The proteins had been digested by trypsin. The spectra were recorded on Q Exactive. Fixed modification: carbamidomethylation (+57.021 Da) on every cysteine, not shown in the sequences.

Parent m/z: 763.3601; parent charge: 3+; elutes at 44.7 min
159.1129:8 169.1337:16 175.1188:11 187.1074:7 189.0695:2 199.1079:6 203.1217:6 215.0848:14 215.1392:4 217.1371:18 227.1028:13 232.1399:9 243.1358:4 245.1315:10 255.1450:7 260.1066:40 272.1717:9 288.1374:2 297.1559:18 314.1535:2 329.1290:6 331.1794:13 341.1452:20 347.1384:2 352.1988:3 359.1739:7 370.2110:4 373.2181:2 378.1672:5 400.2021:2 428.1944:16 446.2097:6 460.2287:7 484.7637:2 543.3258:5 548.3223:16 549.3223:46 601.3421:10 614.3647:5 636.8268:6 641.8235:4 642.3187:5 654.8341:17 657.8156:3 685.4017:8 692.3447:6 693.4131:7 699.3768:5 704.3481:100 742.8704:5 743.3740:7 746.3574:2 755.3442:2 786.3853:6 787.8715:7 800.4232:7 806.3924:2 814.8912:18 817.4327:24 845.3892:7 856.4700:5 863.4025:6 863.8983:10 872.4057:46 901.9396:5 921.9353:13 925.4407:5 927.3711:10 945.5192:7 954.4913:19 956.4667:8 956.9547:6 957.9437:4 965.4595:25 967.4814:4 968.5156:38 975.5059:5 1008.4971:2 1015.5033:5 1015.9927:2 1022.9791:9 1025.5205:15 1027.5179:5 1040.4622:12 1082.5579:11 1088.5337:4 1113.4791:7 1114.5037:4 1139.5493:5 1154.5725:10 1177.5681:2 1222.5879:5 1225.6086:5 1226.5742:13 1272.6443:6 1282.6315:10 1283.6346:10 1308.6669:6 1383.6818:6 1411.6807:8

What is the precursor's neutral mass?
2287.058 Da = 3 × (m/z − 1.00728).

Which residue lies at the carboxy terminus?
Arginine, R.

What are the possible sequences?
AGMVSVN(+0.98)GSTTGAEAHLPFGGNGR [firm, 99%]

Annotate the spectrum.
159.1129 [int VS-CO] | 175.1188 [y1] | 187.1074 [int VS] | 189.0695 [int GM] | 232.1399 [y2] | 260.1066 [b3] | 288.1374 [int GMV] | 331.1794 [a4] | 359.1739 [b4] | 428.1944 [b5-H2O] | 446.2097 [b5] | 460.2287 [y5] | 641.8235 [y13++] | 692.3447 [y14++] | 704.3481 [y7] | 742.8704 [y15++] | 743.3740 [y15++ isotope] | 786.3853 [y16++] | 806.3924 [y17-NH3++] | 814.8912 [y17++] | 817.4327 [y8] | 863.4025 [y18-H2O++] | 863.8983 [y18-NH3++] | 872.4057 [y18++] | 921.9353 [y19++] | 954.4913 [y9] | 956.4667 [y20-H2O++] | 956.9547 [y20-NH3++] | 965.4595 [y20++] | 1008.4971 [y10-NH3] | 1025.5205 [y10] | 1154.5725 [y11] | 1225.6086 [y12] | 1282.6315 [y13] | 1283.6346 [y13 isotope] | 1383.6818 [y14]

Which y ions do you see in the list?
y1, y2, y5, y7, y8, y9, y10, y11, y12, y13, y14, y15, y16, y17, y18, y19 and y20.

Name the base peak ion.
That peak, m/z 704.3481, is y7: the last 7 residues (PFGGNGR), charge 1+.

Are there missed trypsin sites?
No, none.